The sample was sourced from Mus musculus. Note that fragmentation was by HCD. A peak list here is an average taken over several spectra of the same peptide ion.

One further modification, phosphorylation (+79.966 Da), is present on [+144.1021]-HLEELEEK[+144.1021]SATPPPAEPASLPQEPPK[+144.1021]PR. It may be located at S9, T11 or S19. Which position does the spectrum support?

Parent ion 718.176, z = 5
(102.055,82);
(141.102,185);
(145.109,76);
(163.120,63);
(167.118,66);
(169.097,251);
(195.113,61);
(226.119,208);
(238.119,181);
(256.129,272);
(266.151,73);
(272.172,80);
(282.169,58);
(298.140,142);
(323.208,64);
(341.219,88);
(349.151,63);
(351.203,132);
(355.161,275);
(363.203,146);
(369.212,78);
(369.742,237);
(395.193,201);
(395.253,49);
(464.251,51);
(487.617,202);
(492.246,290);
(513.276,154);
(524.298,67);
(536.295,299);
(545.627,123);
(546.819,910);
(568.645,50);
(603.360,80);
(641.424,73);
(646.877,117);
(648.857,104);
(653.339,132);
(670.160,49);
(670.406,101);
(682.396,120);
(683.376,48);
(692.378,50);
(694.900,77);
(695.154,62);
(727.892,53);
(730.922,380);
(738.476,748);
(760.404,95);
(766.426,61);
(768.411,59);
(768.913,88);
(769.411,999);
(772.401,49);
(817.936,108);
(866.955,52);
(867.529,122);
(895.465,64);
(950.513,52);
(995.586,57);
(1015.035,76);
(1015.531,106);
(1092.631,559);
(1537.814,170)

Answer: T11 ([+144.1021]-HLEELEEK[+144.1021]SAT[+79.9663]PPPAEPASLPQEPPK[+144.1021]PR). ion(s): b9^2 at 692.378 and b10^2 at 727.892 | fits: T11 | does not fit: S9. When tested against y12^3 at 487.617, y11^2 at 682.396 and y12^2 at 730.922, the placement at T11 holds and the placement at S19 does not.

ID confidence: 0.95
Ions assigned: immonium E at 102.055, int(PA-CO) at 141.102, cleaved tag at 145.109, int(PP-CO) at 167.118, int(PA) at 169.097, int(PP) at 195.113, int(PQ) at 226.119, int(PAS-H2O) at 238.119, int(PAS) at 256.129, int(PPA) at 266.151, y2 at 272.172, b1 at 282.169, int(PAE) at 298.140, int(PQE) at 355.161, int(PPPA) at 363.203, int(PASL) at 369.212, y5^2 at 369.742, int(PPAE) at 395.193, b2 at 395.253, y12^3 at 487.617, int(PPPAE) at 492.246, b3 at 524.298, y8^2 at 546.819, y9^2 at 603.360, y4 at 641.424, y10^2 at 646.877, b8^2 at 648.857, b4 at 653.339, y11^2 at 682.396, b9^2 at 692.378, b10^2 at 727.892, y12^2 at 730.922, y5 at 738.476, b5 at 766.426, b11-H3PO4^2 at 769.411, b12-H3PO4^2 at 817.936, b6 at 895.465, b15-H3PO4^2 at 950.513, y7 at 995.586, b16-H3PO4^2 at 1015.035, b16-H3PO4^2 M+1 at 1015.531, y8 at 1092.631, b11-H3PO4 at 1537.814